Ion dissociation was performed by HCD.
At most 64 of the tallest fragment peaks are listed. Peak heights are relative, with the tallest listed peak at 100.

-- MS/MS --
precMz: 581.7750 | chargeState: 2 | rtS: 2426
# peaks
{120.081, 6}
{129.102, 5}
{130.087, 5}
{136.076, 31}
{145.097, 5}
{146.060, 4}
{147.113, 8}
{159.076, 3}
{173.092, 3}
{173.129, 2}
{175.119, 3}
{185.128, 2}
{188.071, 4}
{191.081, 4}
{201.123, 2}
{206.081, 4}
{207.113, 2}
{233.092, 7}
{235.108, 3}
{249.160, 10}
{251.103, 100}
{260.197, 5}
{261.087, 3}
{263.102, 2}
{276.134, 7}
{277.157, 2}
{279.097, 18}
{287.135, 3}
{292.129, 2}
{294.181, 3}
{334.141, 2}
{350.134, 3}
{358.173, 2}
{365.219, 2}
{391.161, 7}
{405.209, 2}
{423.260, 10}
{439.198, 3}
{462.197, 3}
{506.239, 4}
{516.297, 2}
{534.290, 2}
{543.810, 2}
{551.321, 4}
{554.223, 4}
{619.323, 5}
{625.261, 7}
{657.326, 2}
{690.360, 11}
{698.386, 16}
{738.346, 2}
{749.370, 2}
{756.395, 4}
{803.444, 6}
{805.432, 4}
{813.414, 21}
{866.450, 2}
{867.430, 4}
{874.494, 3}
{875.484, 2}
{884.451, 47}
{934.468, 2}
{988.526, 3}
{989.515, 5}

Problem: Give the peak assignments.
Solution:
147.113 y1 +K
260.197 y2 +L
423.260 y3 +Y
551.321 y4 +Q
698.386 y5 +F
813.414 y6 +D
884.451 y7 +A
279.097 b2 +DY
350.134 b3 +A
129.102 y1-H2O
130.087 y1-NH3
534.290 y4-NH3
867.430 y7-NH3
261.087 b2-H2O
251.103 a2
207.113 int. YA-CO
235.108 int. YA
249.160 int. YL-CO
263.102 int. DF
276.134 int. FQ
277.157 int. YL
292.129 int. QY
334.141 int. ADF
391.161 int. DFQ
439.198 int. FQY
462.197 int. ADFQ
554.223 int. DFQY
120.081 imm. F
136.076 imm. Y

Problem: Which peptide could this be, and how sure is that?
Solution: DYADFQYLK
Estimated confidence: firm

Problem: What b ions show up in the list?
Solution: b2 and b3.

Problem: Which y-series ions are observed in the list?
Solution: y1, y2, y3, y4, y5, y6 and y7.

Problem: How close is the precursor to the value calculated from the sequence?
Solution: The deviation from the calculated m/z of 581.7744 is +1.0 ppm.

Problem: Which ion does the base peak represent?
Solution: The ion observed at m/z 251.103 is a2. It represents the first 2 residues (DY), charge 1+, minus CO.